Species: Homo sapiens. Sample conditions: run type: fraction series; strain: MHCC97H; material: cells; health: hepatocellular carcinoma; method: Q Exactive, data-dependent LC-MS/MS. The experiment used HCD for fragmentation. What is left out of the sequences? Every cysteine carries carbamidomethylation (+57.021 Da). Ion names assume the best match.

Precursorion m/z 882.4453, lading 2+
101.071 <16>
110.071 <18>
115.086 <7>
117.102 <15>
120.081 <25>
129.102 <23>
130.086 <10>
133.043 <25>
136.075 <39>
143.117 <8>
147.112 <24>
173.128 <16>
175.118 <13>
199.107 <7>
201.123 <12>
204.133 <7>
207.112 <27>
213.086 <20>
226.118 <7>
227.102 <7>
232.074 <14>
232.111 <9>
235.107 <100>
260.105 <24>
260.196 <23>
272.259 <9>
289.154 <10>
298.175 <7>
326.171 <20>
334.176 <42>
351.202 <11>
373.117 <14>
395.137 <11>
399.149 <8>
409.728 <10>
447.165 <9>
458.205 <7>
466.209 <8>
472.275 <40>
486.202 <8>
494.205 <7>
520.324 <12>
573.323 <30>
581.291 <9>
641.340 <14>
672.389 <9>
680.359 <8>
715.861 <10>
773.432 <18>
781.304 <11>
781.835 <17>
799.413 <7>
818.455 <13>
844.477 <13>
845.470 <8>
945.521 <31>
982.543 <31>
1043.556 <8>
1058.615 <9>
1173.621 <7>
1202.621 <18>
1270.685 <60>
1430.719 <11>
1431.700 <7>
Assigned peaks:
y1 +K	147.11
y2 +L	260.20
y4 +PD	472.28
y5 +T	573.32
y6 +V	672.39
y7 +T	773.43
y8 +A	844.48
y9 +T	945.52
y10 +I	1058.62
y11 +D	1173.62
y12 +P	1270.69
y13 +C	1430.72
y13++	715.86
b2 +YA	235.11
b3 +V	334.18
b4 +C	494.21
y1-H2O	129.10
y1-NH3	130.09
a2	207.11
a4	466.21
int TV-CO	173.13
int TP	199.11
int TV	201.12
int PD	213.09
int VC-CO	232.11
int VC	260.11
int VTP	298.18
int PDI	326.17
int CPD	373.12
int CPDI	486.20
Imm-C(cam)	133.04
Imm-Y	136.08
ID: YAVCPDITATVTPDLK, 99%
Modifications: only the fixed ones | Formula: C78H126N18O26S | Precursor mass error: -2.9 ppm | Explained intensity: 65% | Cleavages seen: 13 of 15 | Source protein: Phosphoribosylformylglycinamidine synthase (PFAS, O15067) | Observed mass: 1762.876 Da | Order taken from the database: Y1-A2, P13-D14